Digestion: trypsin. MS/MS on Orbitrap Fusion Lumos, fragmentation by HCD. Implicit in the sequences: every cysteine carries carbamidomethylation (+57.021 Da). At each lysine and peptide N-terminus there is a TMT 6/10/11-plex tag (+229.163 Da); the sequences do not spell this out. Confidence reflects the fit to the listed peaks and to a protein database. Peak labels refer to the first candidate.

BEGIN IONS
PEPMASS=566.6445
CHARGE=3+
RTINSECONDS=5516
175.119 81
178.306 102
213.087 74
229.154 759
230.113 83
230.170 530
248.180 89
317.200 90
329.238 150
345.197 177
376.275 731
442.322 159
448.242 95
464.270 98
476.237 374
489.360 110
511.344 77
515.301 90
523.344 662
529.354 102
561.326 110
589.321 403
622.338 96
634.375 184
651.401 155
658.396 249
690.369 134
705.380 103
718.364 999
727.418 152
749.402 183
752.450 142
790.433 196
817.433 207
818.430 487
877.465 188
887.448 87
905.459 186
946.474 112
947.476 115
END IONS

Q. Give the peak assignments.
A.
376.275  y1 +K
523.344  y2 +F
651.401  y3 +Q
752.450  y4 +T
345.197  b1 +D
476.237  b2 +M
589.321  b3 +I
718.364  b4 +E
817.433  b5 +V
946.474  b6 +E
634.375  y3-NH3
317.200  a1
448.242  a2
561.326  a3
690.369  a4
230.113  int TQ
230.170  cleaved tag
947.476  b6 isotope

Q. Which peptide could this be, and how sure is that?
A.
- DMIEVETQFK - 0.99

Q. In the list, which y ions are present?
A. y1, y2, y3 and y4.

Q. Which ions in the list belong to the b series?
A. b1, b2, b3, b4, b5 and b6.

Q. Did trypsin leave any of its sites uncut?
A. It has none.